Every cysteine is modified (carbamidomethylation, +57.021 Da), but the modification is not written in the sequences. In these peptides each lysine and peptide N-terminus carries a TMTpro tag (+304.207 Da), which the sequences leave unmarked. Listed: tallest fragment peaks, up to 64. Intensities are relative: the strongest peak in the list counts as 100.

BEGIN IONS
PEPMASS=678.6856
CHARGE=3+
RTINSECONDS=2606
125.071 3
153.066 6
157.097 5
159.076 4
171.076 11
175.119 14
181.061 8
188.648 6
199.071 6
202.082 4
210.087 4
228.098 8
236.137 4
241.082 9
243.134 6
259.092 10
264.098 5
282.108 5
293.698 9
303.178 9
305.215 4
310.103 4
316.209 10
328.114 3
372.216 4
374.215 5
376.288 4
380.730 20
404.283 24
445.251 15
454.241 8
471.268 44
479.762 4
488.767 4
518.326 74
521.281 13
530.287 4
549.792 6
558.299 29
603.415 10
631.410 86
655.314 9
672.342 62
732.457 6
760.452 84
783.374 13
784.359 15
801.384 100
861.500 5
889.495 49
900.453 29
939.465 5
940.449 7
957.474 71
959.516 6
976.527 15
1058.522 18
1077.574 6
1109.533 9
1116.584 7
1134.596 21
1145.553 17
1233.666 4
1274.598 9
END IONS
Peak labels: 175.119 -> y1; 303.178 -> y3; 374.215 -> y4; 471.268 -> y5; 236.137 -> y5++; 558.299 -> y6; 672.342 -> y7; 801.384 -> y8; 900.453 -> y9; 957.474 -> y10; 1058.522 -> y11; 1145.553 -> y12; 1274.598 -> y13; 404.283 -> b1; 518.326 -> b2; 631.410 -> b3; 760.452 -> b4; 889.495 -> b5; 976.527 -> b6; 1077.574 -> b7; 1134.596 -> b8; 1233.666 -> b9; 454.241 -> y5-NH3; 655.314 -> y7-NH3; 783.374 -> y8-H2O; 784.359 -> y8-NH3; 939.465 -> y10-H2O; 940.449 -> y10-NH3; 1116.584 -> b8-H2O; 376.288 -> a1; 603.415 -> a3; 732.457 -> a4; 861.500 -> a5; 157.097 -> internal GV; 159.076 -> internal TG; 202.082 -> internal NS; 241.082 -> internal EE-H2O; 243.134 -> internal LE; 259.092 -> internal EE; 305.215 -> intact tag
Rank 1: VNLEESTGVENSPAGAR (near certain)
Calculated mass: 2033.0350 Da; Bond coverage: 15 of 16; From protein: Sec1 family domain-containing protein 1 (Scfd1, Q8BRF7); Residues: 289-305; Organism: Mus musculus; Observed mass: 2033.035 Da; Residues the ladder does not order: G15-A16

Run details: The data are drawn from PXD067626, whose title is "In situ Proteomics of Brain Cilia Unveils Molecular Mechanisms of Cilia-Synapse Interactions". Sample organism: Mus musculus. Protease used: trypsin. Precursor fragmentation: HCD.